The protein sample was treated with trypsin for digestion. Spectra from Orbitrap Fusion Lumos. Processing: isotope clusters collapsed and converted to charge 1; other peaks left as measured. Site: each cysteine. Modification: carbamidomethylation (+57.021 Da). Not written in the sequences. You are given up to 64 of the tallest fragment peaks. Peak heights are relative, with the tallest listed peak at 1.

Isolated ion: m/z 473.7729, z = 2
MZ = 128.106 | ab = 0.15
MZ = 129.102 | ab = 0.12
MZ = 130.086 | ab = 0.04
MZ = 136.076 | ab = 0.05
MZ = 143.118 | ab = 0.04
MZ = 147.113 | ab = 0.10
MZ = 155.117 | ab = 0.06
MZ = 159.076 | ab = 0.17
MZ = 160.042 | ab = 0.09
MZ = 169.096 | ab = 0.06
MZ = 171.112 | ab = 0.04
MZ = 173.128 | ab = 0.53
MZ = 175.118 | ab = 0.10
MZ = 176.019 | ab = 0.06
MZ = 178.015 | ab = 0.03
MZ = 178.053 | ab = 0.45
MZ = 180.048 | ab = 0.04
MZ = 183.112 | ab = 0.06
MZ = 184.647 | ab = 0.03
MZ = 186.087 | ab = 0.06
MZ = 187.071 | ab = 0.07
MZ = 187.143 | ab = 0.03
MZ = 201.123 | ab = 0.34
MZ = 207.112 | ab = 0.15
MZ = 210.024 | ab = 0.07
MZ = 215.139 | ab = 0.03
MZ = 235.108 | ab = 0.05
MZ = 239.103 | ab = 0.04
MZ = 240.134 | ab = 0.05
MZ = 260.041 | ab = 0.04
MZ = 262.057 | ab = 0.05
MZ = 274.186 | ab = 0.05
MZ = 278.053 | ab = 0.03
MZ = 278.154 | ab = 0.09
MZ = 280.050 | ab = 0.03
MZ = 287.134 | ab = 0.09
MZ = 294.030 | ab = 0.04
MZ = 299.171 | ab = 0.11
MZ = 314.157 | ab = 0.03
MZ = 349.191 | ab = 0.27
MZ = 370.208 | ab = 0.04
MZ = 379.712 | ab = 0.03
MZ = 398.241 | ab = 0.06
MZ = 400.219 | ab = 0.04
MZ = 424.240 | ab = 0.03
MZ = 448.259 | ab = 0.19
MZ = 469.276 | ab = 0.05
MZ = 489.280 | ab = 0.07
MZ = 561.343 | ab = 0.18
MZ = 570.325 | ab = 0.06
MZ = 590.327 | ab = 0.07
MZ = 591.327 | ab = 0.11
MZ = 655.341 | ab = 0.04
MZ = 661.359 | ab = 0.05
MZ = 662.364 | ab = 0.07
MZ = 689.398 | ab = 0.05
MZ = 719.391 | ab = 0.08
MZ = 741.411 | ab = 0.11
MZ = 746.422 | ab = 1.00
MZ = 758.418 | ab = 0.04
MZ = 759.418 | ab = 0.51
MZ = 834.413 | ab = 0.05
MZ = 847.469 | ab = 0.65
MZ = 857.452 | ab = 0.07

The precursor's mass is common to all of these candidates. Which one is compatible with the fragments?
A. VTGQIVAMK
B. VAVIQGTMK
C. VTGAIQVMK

A = VTGQIVAMK. How many b and y ions does each candidate match? 10 for A, 5 for B and 8 for C.

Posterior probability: 0.99
Assigned peaks:
mz,ion
147.113,y1
278.154,y2
349.191,y3
448.259,y4
561.343,y5
689.398,y6
746.422,y7
847.469,y8
424.240,y8 2+
201.123,b2
129.102,y1-H2O
130.086,y1-NH3
183.112,b2-H2O
240.134,b3-H2O
173.128,a2
143.118,internal-VA-CO
159.076,internal-TG
171.112,internal-VA
186.087,internal-GQ
287.134,internal-TGQ
299.171,internal-GQI
398.241,internal-GQIV
400.219,internal-TGQI